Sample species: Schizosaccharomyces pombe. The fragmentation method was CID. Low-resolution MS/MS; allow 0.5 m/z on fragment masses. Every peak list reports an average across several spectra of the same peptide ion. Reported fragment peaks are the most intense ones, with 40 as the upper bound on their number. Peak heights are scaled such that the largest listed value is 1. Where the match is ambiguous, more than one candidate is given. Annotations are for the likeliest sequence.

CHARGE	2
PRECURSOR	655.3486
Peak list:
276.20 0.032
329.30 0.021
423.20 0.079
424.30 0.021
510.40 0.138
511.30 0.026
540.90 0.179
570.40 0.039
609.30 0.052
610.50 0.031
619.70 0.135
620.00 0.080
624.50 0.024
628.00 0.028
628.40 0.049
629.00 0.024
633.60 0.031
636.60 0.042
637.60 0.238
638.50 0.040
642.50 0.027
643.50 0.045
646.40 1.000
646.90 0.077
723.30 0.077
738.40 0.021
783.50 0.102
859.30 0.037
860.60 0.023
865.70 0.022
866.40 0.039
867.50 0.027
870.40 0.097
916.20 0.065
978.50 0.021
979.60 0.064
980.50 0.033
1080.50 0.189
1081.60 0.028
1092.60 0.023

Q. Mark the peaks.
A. 276.20 (y2), 510.40 (y4), 609.30 (y5), 723.30 (y6), 870.40 (y7), 1080.50 (y9), 540.90 (y9²⁺), 570.40 (b5-NH3), 783.50 (b7-NH3), 646.40 (parent-H2O²⁺), 511.30 (y4 M+1), 1081.60 (y9 M+1)

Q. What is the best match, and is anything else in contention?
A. QTPIFNVSFTR
Conf.: firm